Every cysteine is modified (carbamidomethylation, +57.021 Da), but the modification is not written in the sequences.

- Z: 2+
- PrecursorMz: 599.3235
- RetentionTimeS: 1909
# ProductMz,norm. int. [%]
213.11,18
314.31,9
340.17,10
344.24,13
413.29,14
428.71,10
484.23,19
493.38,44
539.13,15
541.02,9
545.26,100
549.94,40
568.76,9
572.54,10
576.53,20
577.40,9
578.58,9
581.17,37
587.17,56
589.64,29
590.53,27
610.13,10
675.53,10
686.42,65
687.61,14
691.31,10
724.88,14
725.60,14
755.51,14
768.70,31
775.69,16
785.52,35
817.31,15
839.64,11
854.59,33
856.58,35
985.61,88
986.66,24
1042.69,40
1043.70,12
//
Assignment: VLEAVSRVMGH
Confidence: 99%
Modified residues: none
Formula: C51H88N16O15S
Share of listed intensity explained: 52%
Source protein: Protein CcdB (ccdB, P45709)
Protein positions: 110-120
Measured neutral mass: 1196.632 Da
Residues whose order the peaks leave open: S6-R7, M9-G10
Fragment matches:
y3 +MGH: 344.24
y6 +SRV: 686.42
y7 +V: 785.52
y8 +A: 856.58
y8++: 428.71
y9 +E: 985.61
y10++ +L: 549.94
b4: 413.29
b7 +VSR: 755.51
b8 +V: 854.59
b10 +MG: 1042.69
y10-H2O++: 541.02
a3: 314.31
y2 or b2: 213.11
y9++ or b9++: 493.38
y6 isotope: 687.61
y9 isotope: 986.66
b10 isotope: 1043.70

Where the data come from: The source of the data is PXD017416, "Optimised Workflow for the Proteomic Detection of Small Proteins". The sample was prepared from Bacillus subtilis subsp. subtilis str. 168. The sample: strain: 168 trp+; material: cells (intracellular proteins); extract: Lys-C digest; method: LTQ Orbitrap Elite, CID. Peptide fragmentation: CID. Fragments were measured at unit resolution, so match them within 0.5 m/z.